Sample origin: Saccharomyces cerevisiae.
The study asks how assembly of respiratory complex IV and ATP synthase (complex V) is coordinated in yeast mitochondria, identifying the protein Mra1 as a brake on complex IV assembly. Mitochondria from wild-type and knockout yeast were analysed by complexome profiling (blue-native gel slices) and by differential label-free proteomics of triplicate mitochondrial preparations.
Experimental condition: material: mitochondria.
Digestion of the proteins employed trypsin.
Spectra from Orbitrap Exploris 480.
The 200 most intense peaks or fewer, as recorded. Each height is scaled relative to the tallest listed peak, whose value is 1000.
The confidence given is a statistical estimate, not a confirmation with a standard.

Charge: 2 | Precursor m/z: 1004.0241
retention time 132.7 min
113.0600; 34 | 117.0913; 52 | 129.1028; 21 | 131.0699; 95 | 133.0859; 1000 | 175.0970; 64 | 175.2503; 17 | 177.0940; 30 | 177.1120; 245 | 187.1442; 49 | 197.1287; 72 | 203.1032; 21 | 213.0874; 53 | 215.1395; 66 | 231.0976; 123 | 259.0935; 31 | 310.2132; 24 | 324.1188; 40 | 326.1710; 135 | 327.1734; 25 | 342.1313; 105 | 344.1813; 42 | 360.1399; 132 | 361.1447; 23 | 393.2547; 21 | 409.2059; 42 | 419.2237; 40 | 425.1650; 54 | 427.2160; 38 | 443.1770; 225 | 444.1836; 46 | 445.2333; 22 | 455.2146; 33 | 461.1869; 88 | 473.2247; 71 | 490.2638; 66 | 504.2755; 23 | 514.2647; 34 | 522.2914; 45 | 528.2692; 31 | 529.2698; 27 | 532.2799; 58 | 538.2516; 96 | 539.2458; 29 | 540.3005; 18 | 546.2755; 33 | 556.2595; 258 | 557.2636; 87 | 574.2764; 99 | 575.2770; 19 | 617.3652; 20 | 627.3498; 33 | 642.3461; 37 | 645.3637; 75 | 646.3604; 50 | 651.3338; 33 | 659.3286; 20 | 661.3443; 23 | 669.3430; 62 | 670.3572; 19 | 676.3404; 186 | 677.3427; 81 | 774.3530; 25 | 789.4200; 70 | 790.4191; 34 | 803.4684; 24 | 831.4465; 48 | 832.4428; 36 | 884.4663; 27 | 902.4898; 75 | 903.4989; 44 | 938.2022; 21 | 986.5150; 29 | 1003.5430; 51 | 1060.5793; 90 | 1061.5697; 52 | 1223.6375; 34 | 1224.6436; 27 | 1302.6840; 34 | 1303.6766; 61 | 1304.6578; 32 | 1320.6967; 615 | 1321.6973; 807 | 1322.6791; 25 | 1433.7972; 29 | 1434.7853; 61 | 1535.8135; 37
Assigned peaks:
419.2237 y4
490.2638 y5 +A
676.3404 y6 +W
789.4200 y7 +I
1060.5793 y10 +GTL
1223.6375 y11 +Y
1320.6967 y12 +P
1433.7972 y13 +I
215.1395 b2 +IT
344.1813 b3 +E
473.2247 b4 +E
574.2764 b5 +T
129.1028 y1-18
1302.6840 y12-18
1303.6766 y12-17
197.1287 b2-18
326.1710 b3-18
455.2146 b4-18
556.2595 b5-18
669.3430 b6-18
187.1442 a2
445.2333 a4
546.2755 a5
342.1313 int. TEE-18
360.1399 int. TEE
461.1869 int. TEET
532.2799 int. PYGTL
645.3637 int. PYGTLI
327.1734 b3-18 isotope
361.1447 int. TEE isotope
557.2636 b5-18 isotope
575.2770 b5 isotope
677.3427 y6 isotope
790.4191 y7 isotope
1224.6436 y11 isotope
1321.6973 y12 isotope
Peptide: ITEETIPYGTLIWATGNK [confident, 99%]
Mods: none
Elemental formula: C92H143N21O29
Cleavages seen: 11 of 17
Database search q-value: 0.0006
Species: Saccharomyces cerevisiae
Measured neutral mass: 2006.034 Da